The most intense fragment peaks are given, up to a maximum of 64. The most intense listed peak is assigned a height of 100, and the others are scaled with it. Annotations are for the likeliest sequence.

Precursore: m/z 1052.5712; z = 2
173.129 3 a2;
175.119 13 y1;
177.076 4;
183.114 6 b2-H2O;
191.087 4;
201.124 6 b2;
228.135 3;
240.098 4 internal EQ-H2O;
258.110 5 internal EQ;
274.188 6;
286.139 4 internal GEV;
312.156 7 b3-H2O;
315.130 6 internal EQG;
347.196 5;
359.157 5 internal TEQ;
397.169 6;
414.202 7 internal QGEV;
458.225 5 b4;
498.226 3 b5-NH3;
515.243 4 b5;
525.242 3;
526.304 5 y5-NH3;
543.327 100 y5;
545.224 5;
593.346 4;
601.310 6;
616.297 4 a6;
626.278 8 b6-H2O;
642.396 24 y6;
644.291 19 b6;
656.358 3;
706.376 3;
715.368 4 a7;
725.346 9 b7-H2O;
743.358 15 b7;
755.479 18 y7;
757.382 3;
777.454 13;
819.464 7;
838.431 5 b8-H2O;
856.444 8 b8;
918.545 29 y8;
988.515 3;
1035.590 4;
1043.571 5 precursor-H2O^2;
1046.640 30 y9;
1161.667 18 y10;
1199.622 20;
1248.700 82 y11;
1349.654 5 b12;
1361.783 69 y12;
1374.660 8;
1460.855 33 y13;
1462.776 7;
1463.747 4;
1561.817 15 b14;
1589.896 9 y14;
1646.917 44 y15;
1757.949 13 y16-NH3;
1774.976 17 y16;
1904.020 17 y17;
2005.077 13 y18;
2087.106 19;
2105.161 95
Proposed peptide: VTEQGEVISDKYLVPSLAR
Confidence in the match: firm
Mods: none
Theoretical neutral mass: 2103.1212 Da
Share of listed intensity explained: 75%
Bonds covered: 15 of 18
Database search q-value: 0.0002
Protein match: Phosphoenolpyruvate carboxylase (ppc, A0ABY3Z4W4)
Taxon: Streptomyces rimosus
Precursor neutral mass: 2103.128 Da

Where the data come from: Biological source: Streptomyces rimosus subsp. rimosus. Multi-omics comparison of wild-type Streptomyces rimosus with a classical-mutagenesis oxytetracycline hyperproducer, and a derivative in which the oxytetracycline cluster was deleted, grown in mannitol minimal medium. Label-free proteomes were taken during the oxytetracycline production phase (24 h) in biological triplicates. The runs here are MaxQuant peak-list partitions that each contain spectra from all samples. Proteolysis: trypsin. Data were collected on Q Exactive HF. Processing: isotope clusters collapsed and converted to charge 1; other peaks left as measured.